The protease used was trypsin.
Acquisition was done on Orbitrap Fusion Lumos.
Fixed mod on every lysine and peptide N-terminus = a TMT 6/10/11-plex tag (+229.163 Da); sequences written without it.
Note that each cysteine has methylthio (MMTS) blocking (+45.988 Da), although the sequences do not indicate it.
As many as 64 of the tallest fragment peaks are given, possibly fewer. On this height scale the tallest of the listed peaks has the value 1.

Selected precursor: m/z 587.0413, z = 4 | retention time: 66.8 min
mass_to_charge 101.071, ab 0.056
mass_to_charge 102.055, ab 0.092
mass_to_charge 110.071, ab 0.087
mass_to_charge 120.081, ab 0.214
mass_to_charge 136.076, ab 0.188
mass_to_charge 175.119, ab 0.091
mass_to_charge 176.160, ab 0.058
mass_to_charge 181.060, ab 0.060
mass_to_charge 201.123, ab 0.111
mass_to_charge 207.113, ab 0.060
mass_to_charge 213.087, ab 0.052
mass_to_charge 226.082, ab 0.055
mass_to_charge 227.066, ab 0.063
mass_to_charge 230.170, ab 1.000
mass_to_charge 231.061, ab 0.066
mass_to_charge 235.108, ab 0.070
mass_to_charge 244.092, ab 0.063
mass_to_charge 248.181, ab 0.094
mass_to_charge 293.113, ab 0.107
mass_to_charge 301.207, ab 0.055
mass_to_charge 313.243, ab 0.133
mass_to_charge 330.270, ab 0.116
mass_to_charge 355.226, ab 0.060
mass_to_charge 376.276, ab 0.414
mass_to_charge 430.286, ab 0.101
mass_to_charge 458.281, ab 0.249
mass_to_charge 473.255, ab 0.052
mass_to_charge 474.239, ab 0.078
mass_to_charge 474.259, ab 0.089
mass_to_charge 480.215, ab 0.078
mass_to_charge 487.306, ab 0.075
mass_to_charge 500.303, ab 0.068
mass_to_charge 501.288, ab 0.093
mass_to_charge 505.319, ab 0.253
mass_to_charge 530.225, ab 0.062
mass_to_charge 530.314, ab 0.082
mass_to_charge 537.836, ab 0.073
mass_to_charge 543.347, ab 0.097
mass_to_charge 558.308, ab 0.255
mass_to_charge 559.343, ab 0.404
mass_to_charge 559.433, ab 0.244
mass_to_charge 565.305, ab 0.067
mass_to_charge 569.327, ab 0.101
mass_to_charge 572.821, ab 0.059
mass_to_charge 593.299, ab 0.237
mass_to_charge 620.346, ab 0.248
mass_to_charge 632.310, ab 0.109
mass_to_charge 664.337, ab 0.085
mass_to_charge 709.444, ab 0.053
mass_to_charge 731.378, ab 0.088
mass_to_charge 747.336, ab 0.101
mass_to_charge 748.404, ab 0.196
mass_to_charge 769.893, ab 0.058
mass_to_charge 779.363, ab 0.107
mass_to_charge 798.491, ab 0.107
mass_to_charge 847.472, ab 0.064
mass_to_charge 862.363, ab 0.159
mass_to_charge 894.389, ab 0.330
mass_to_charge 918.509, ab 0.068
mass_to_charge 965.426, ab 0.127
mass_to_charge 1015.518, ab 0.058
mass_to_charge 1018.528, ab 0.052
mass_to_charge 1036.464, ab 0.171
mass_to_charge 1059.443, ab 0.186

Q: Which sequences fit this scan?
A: CTLADDAAYEVAVQDEK (99%)

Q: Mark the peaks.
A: 376.276 y(1) | 505.319 y(2) | 620.346 y(3) | 748.404 y(4) | 847.472 y(5) | 918.509 y(6) | 480.215 b(2) | 593.299 b(3) | 664.337 b(4) | 779.363 b(5) | 894.389 b(6) | 965.426 b(7) | 1036.464 b(8) | 487.306 y(2)-H2O | 731.378 y(4)-NH3 | 565.305 a(3) | 101.071 Imm-Q | 102.055 Imm-E | 136.076 Imm-Y | 230.170 intact tag